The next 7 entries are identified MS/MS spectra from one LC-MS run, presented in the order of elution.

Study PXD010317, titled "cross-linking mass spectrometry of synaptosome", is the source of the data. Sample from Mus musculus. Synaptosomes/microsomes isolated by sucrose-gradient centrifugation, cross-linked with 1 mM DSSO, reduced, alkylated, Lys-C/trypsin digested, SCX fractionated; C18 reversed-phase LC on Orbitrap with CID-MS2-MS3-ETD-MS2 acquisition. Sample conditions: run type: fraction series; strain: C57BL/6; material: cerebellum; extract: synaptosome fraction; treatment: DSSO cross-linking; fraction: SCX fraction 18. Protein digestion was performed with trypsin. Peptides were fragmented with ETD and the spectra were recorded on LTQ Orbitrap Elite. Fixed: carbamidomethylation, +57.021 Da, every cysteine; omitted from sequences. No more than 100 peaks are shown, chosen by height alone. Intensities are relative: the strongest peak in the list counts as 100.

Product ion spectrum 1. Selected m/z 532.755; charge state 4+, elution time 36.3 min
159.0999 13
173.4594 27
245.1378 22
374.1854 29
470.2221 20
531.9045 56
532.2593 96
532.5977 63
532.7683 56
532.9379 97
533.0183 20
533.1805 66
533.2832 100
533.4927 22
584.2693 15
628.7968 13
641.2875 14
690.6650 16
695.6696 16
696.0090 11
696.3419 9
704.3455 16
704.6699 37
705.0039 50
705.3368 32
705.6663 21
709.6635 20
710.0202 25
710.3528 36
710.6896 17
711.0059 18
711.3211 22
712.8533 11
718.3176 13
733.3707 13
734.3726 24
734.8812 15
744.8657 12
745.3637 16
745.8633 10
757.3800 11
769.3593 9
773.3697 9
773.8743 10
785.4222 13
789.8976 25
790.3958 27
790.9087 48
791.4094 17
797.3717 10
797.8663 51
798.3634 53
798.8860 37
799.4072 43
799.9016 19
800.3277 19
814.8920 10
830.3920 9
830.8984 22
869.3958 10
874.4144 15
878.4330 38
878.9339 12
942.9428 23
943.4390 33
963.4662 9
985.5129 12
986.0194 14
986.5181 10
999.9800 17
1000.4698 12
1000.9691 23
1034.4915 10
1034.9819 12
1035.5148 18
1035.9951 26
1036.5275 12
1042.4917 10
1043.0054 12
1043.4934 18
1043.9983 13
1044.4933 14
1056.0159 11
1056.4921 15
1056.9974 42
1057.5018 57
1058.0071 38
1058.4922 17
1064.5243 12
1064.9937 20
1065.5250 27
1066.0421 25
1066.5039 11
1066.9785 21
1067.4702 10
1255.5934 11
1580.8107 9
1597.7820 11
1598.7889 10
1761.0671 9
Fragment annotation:
* 245.1378 = z2
* 374.1854 = z3
* 718.3176 = z6
* 874.4144 = z7
* 744.8657 = z12++
* 773.3697 = z13++
* 830.3920 = z14++
* 470.2221 = c4
* 584.2693 = c5
* 641.2875 = c6
* 869.3958 = c8
* 1255.5934 = c11
* 878.4330 = c15++
* 942.9428 = c16++
* 999.9800 = c17++
* 745.3637 = z12++ M+1
* 745.8633 = z12++ M+2
* 773.8743 = z13++ M+1
* 878.9339 = c15++ M+1
* 943.4390 = c16++ M+1
Plausible peptides:
- TSTYNGDIRETRTDQENK - secure

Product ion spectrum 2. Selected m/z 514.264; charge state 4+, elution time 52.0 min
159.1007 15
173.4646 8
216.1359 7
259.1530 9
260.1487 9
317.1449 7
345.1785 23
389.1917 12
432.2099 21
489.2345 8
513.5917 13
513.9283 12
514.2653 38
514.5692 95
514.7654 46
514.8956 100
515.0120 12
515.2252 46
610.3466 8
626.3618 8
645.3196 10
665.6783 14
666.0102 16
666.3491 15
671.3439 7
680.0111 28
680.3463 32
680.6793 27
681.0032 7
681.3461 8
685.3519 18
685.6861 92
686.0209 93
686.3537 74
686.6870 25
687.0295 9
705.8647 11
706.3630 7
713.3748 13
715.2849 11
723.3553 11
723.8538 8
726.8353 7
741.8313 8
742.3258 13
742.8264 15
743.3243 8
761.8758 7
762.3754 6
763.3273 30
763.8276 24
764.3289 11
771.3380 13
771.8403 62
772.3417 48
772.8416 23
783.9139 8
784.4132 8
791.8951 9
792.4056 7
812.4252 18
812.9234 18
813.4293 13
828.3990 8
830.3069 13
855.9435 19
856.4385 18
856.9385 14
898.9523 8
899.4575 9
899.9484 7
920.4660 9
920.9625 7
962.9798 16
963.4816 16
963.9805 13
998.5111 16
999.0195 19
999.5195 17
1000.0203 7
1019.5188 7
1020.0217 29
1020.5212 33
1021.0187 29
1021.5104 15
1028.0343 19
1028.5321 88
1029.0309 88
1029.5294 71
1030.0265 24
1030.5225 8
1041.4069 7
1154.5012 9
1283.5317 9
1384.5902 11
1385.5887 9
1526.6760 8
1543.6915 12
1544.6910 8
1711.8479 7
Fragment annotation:
* 626.3618 = y5
* 259.1530 = z2
* 610.3466 = z5
* 705.8647 = z12++
* 783.9139 = z14++
* 812.4252 = z15++
* 855.9435 = z16++
* 920.4660 = z17++
* 216.1359 = c2
* 345.1785 = c3
* 432.2099 = c4
* 489.2345 = c5
* 645.3196 = c7
* 723.3553 = c14++
* 791.8951 = c15++
* 898.9523 = c17++
* 962.9798 = c18++
* 514.2653 = precursor++++
* 685.3519 = precursor+++
* 706.3630 = z12++ M+1
* 723.8538 = c14++ M+1
* 784.4132 = z14++ M+1
* 812.9234 = z15++ M+1
* 813.4293 = z15++ M+2
* 856.4385 = z16++ M+1
* 856.9385 = z16++ M+2
* 899.4575 = c17++ M+1
* 920.9625 = z17++ M+1
* 963.4816 = c18++ M+1
* 963.9805 = c18++ M+2
Plausible peptides:
- TPESGVGRADPPYTHTIQK - secure

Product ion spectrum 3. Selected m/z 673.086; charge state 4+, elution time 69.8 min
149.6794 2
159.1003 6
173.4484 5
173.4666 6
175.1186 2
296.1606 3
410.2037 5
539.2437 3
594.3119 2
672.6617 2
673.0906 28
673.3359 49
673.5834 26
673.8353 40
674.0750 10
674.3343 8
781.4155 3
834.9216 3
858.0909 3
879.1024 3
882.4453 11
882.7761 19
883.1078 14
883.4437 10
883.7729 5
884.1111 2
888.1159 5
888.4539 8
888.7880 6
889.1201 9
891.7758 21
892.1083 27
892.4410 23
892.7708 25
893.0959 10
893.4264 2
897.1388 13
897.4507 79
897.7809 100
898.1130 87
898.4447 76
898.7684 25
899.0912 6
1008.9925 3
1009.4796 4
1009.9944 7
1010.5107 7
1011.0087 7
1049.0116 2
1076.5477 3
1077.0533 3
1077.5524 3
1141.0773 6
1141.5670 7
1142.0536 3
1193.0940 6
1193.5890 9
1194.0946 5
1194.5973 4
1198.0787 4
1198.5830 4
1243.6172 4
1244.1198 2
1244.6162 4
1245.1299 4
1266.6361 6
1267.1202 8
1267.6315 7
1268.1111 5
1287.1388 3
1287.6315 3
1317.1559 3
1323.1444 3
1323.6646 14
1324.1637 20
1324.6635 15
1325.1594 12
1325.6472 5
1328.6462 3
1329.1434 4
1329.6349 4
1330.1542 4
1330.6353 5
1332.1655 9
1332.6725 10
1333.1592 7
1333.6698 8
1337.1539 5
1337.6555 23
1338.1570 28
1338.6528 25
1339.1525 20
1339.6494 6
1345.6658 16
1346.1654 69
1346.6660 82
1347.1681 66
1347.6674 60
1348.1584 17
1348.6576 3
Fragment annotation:
* 175.1186 = y1
* 883.4437 = y7
* 159.1003 = z1
* 296.1606 = z2
* 410.2037 = z3
* 539.2437 = z4
* 834.9216 = z15++
* 1049.0116 = z19++
* 858.0909 = z24+++
* 594.3119 = c6
* 1076.5477 = c21++
* 1141.0773 = c22++
* 1198.0787 = c23++
* 1266.6361 = c24++
* 673.0906 = precursor++++
* 673.3359 = precursor++++ M+1
* 673.5834 = precursor++++ M+2
* 673.8353 = precursor++++ M+3
* 1077.0533 = c21++ M+1
* 1077.5524 = c21++ M+2
* 1198.5830 = c23++ M+1
Plausible peptides:
- TSTSVTSVNQASTSRLEGLQSENHR - probable

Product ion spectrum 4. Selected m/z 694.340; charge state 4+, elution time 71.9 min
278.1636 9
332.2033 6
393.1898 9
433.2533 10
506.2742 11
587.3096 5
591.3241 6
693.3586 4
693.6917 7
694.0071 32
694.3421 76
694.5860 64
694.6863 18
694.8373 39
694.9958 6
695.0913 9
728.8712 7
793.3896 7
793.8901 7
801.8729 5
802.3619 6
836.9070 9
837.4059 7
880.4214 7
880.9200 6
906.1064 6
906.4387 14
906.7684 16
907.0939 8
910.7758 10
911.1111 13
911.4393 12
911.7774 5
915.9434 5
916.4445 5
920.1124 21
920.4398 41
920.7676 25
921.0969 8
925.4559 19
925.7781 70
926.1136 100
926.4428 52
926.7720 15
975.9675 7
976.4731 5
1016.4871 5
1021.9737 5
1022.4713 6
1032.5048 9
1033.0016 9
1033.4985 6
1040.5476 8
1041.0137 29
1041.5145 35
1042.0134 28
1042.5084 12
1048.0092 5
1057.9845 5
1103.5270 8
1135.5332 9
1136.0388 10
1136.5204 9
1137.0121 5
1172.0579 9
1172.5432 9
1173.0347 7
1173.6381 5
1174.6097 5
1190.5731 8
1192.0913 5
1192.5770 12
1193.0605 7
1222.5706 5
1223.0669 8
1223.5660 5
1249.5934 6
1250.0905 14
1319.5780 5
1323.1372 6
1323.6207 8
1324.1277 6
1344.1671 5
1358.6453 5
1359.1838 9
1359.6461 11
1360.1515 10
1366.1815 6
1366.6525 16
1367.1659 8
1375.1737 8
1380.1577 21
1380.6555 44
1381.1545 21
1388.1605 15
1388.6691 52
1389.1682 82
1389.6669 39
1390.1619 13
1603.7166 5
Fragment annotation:
* 278.1636 = z2
* 393.1898 = z3
* 506.2742 = z4
* 1173.6381 = z11
* 587.3096 = z11++
* 728.8712 = z14++
* 793.3896 = z15++
* 836.9070 = z16++
* 880.4214 = z17++
* 1136.5204 = z22++
* 1172.0579 = z23++
* 1222.5706 = z24++
* 332.2033 = c3
* 433.2533 = c4
* 591.3241 = c6
* 1016.4871 = c10
* 1103.5270 = c11
* 1190.5731 = c12
* 1319.5780 = c13
* 801.8729 = c16++
* 1021.9737 = c21++
* 1135.5332 = c23++
* 1192.0913 = c24++
* 1249.5934 = c25++
* 1323.1372 = c26++
* 793.8901 = z15++ M+1
* 837.4059 = z16++ M+1
* 880.9200 = z17++ M+1
* 1022.4713 = c21++ M+1
* 1136.0388 = c23++ M+1
* 1137.0121 = z22++ M+1
* 1223.0669 = z24++ M+1
* 1223.5660 = z24++ M+2
* 1250.0905 = c25++ M+1
Plausible peptides:
- RASTASCPPASSEAPDGPTNAARLDFK - probable

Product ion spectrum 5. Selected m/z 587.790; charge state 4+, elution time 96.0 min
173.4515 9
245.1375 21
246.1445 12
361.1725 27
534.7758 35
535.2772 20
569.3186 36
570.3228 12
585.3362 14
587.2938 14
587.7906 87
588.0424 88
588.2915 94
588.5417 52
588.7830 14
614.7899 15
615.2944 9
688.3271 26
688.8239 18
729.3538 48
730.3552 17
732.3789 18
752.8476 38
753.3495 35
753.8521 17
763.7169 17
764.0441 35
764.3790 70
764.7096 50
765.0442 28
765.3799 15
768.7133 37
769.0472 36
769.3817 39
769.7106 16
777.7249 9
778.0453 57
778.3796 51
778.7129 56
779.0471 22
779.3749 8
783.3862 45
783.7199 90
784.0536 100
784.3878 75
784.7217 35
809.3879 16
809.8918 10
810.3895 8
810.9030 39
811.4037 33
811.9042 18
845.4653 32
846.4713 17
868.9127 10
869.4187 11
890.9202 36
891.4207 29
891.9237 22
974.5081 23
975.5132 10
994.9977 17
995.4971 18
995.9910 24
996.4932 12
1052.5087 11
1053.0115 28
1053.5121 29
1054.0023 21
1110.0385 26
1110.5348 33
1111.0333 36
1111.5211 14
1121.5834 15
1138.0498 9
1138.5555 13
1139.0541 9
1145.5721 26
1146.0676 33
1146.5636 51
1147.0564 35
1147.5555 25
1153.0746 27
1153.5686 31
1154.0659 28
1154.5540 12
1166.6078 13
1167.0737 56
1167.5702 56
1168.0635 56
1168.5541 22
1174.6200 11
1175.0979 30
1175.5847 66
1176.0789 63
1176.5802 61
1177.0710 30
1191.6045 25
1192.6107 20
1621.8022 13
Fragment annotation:
* 585.3362 = y5
* 245.1375 = z2
* 569.3186 = z5
* 732.3789 = z6
* 845.4653 = z7
* 974.5081 = z8
* 1121.5834 = z9
* 810.9030 = z13++
* 994.9977 = z16++
* 1052.5087 = z17++
* 246.1445 = c2
* 361.1725 = c3
* 729.3538 = c6
* 534.7758 = c9++
* 614.7899 = c10++
* 688.3271 = c11++
* 752.8476 = c12++
* 809.3879 = c13++
* 890.9202 = c14++
* 1053.0115 = c17++
* 1110.0385 = c18++
* 570.3228 = z5+H
* 846.4713 = z7+H
* 975.5132 = z8+H
* 1621.8022 = z13+H
* 587.7906 = precursor++++
* 783.3862 = precursor+++
* 535.2772 = c9++ M+1
* 588.0424 = precursor++++ M+1
* 588.2915 = precursor++++ M+2
* 588.5417 = precursor++++ M+3
* 615.2944 = c10++ M+1
* 688.8239 = c11++ M+1
* 730.3552 = c6 M+1
* 753.3495 = c12++ M+1
* 753.8521 = c12++ M+2
* 783.7199 = precursor+++ M+1
* 784.0536 = precursor+++ M+2
* 784.3878 = precursor+++ M+3
* 809.8918 = c13++ M+1
* 810.3895 = c13++ M+2
* 811.4037 = z13++ M+1
* 811.9042 = z13++ M+2
* 891.4207 = c14++ M+1
* 891.9237 = c14++ M+2
* 995.4971 = z16++ M+1
* 995.9910 = z16++ M+2
* 996.4932 = z16++ M+3
* 1053.5121 = c17++ M+1
* 1110.5348 = c18++ M+1
* 1111.0333 = c18++ M+2
Plausible peptides:
- EVDDPRKPNCFELYIPNNK - secure

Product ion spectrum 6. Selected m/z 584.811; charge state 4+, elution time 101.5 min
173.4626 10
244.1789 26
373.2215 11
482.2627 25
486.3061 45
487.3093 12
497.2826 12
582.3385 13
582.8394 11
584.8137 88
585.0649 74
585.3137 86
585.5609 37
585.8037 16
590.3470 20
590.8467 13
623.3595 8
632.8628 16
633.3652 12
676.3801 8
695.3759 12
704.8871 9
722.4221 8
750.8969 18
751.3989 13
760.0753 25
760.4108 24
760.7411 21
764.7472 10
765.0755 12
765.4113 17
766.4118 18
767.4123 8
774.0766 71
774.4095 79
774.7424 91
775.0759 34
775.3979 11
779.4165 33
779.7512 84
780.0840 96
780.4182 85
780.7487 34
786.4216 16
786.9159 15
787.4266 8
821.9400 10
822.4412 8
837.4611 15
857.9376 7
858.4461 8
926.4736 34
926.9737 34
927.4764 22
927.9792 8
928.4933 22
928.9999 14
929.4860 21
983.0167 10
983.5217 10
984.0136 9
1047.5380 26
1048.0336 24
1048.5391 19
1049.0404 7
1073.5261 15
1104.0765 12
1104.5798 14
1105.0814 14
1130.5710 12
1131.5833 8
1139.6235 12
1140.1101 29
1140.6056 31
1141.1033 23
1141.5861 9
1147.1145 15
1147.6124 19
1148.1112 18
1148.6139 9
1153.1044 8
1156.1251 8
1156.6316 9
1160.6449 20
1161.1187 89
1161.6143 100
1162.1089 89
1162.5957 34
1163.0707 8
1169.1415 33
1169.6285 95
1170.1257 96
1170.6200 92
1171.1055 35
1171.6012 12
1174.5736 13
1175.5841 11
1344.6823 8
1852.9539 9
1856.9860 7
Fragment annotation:
* 244.1789 = z2
* 373.2215 = z3
* 486.3061 = z4
* 623.3595 = z5
* 837.4611 = z7
* 497.2826 = z8++
* 582.3385 = z10++
* 632.8628 = z11++
* 676.3801 = z12++
* 704.8871 = z13++
* 786.4216 = z14++
* 821.9400 = z15++
* 928.4933 = z17++
* 482.2627 = c4
* 695.3759 = c6
* 1073.5261 = c10
* 1174.5736 = c11
* 1344.6823 = c13
* 750.8969 = c14++
* 857.9376 = c16++
* 926.4736 = c17++
* 983.0167 = c18++
* 1047.5380 = c19++
* 1104.0765 = c20++
* 1856.9860 = z17+H
* 584.8137 = precursor++++
* 779.4165 = precursor+++
* 487.3093 = z4 M+1
* 582.8394 = z10++ M+1
* 585.0649 = precursor++++ M+1
* 585.3137 = precursor++++ M+2
* 585.5609 = precursor++++ M+3
* 633.3652 = z11++ M+1
* 751.3989 = c14++ M+1
* 779.7512 = precursor+++ M+1
* 780.0840 = precursor+++ M+2
* 780.4182 = precursor+++ M+3
* 822.4412 = z15++ M+1
* 858.4461 = c16++ M+1
* 926.9737 = c17++ M+1
* 927.4764 = c17++ M+2
* 927.9792 = c17++ M+3
* 928.9999 = z17++ M+1
* 983.5217 = c18++ M+1
* 1048.0336 = c19++ M+1
* 1048.5391 = c19++ M+2
* 1049.0404 = c19++ M+3
* 1104.5798 = c20++ M+1
* 1105.0814 = c20++ M+2
* 1175.5841 = c11 M+1
Plausible peptides:
- YLTSNVAYGSTGIRDVHLELK - secure

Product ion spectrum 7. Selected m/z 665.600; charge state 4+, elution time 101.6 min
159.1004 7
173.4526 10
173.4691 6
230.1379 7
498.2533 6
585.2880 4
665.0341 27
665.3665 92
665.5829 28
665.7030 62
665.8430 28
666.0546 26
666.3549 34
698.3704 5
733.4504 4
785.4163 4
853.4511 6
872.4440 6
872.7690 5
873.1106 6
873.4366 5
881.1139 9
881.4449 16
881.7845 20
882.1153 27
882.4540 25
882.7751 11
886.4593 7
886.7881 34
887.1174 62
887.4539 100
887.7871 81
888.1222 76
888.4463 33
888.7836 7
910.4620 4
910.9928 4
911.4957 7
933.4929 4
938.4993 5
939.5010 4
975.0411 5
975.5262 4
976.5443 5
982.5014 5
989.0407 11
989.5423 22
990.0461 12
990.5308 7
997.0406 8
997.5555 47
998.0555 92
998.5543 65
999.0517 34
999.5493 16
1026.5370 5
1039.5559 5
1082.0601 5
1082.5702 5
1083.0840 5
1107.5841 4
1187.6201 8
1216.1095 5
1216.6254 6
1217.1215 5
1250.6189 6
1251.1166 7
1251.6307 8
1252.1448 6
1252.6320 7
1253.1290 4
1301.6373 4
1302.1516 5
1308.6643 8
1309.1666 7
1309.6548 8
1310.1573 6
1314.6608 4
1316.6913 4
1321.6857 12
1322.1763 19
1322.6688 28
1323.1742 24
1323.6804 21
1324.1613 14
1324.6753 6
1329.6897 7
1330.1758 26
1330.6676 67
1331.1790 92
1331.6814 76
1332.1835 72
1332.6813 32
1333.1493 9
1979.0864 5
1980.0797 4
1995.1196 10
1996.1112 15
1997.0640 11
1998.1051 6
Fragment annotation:
* 159.1004 = z1
* 230.1379 = z2
* 498.2533 = z6
* 585.2880 = z7
* 698.3704 = z8
* 785.4163 = z9
* 1026.5370 = z12
* 975.0411 = z23++
* 1107.5841 = c11
* 853.4511 = c19++
* 938.4993 = c21++
* 1082.0601 = c24++
* 1187.6201 = c27++
* 1216.1095 = c28++
* 1082.5702 = c24++ M+1
Plausible peptides:
- GSQHSPTRPAAAAATAAAALGSLSGPGGAR - secure